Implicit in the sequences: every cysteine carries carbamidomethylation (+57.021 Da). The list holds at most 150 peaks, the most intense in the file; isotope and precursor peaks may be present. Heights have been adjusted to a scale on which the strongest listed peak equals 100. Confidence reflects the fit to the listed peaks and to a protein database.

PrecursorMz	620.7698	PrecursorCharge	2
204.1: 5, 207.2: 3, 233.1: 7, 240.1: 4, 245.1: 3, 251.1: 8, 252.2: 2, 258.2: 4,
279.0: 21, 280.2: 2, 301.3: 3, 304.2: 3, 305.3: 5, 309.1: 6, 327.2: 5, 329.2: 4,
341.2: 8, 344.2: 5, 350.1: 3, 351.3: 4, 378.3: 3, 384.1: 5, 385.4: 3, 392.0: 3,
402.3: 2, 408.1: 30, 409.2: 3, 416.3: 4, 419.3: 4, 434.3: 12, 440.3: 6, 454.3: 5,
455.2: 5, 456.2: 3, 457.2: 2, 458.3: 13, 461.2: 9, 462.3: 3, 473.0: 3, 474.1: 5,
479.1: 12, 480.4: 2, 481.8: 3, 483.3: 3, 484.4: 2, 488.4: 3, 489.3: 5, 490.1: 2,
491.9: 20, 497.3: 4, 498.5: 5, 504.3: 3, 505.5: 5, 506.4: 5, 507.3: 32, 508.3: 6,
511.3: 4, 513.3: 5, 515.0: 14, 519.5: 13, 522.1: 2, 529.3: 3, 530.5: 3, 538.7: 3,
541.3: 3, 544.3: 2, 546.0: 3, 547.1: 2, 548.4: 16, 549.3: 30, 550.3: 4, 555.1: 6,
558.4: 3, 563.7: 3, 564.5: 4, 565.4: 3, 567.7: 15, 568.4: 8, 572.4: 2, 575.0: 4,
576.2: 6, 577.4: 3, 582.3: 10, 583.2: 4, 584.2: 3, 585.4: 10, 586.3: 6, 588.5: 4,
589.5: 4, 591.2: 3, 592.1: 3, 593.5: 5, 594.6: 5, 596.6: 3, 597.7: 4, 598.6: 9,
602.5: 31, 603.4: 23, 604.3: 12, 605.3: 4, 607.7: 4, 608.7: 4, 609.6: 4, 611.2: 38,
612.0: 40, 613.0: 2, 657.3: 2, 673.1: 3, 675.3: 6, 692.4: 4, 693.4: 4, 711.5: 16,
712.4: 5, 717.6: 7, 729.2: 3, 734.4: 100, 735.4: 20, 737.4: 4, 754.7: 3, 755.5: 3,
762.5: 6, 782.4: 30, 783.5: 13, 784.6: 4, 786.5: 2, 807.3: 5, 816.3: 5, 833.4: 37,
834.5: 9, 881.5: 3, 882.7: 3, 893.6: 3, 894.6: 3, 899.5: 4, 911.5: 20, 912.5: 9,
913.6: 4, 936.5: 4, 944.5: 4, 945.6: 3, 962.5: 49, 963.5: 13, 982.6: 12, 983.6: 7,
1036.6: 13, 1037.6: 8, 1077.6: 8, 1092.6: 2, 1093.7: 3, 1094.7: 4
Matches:
* YDEVNADESAK - near certain, 99%
Modified residues: none | Precursor error: -0.4 ppm | Explained intensity: 37% | Cleavages seen: 7 of 10 | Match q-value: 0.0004 | Cleavage: one end was not made by the enzyme
Ion assignments:
mz,ion
734.4,y_7
962.5,y_9
612.0,precursor-H2O++
833.4,y_8
507.3,b_4
408.1,b_3
549.3,y_5
279.0,b_2
735.4,y_7 iso1
963.5,y_9 iso1
434.3,y_4
834.5,y_8 iso1
1077.6,y_10
251.1,a_2
508.3,b_4 iso1
305.3,y_3
807.3,b_7
550.3,y_5 iso1
936.5,b_8
944.5,y_9-H2O
409.2,b_3 iso1
945.6,y_9-H2O iso1

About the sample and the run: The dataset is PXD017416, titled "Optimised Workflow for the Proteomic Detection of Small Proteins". Species: Bacillus subtilis subsp. subtilis str. 168. Sample conditions: strain: 168 trp+; material: cells (intracellular proteins); extract: Lys-C digest; method: LTQ Orbitrap Elite, CID. Method used for fragmentation: CID. Fragments were measured at unit resolution, so match them within 0.5 m/z.